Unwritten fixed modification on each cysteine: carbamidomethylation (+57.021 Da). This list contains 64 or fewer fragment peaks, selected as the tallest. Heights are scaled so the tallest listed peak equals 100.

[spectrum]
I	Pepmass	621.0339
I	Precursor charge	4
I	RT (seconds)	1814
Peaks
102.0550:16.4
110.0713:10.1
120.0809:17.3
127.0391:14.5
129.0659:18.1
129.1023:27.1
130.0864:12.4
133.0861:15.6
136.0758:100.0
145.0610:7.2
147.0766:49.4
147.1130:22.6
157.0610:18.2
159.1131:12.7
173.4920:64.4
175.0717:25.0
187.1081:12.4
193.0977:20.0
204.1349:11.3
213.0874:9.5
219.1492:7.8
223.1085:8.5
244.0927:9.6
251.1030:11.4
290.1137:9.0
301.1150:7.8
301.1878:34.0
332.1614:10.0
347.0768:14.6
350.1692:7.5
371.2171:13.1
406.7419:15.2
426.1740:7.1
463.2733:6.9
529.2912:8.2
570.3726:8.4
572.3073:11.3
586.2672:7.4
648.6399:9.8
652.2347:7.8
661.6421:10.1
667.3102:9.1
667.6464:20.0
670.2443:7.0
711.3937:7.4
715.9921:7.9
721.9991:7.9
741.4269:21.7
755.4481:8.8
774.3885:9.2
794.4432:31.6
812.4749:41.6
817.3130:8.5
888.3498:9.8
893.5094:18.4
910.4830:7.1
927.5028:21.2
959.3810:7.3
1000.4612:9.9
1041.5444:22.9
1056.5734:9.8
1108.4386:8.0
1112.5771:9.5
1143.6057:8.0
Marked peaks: y1+ +K (147.1130) | y2+ +G (204.1349) | y3+ +P (301.1878) | y5+ +RL (570.3726) | y7+ +GQ (755.4481) | y8+ +G (812.4749) | y8++ (406.7419) | y9+ +D (927.5028) | y10+ +N (1041.5444) | y11+ +A (1112.5771) | y20++ (1000.4612) | y20+++ (667.3102) | b2+ +SS (175.0717) | y1-H2O+ (129.1023) | y1-NH3+ (130.0864) | y2-NH3+ (187.1081) | y9-NH3+ (910.4830) | b2-H2O+ (157.0610) | b3-H2O+ (244.0927) | b4-H2O+ (301.1150) | a2+ (147.0766) | int. SG (145.0610) | Imm-H (110.0713) | Imm-F (120.0809) | Imm-Y (136.0758) | y20+++ iso1 (667.6464)
Match: SSSGYGGSDHTDFAANDGGQRLPGK
ID confidence: probable
Mods: none
Elemental formula: C102H153N33O40
Mass error: +4.5 ppm
Intensity explained: 53%
Cleavages seen: 11 of 24
Neutral mass: 2480.106 Da
Stretches of unproven order: S3-Y5, G6-A14, G19-Q20, R21-L22

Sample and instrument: Peptides were generated by digestion with trypsin. Peptides were fragmented with HCD and the spectra were recorded on Orbitrap Fusion.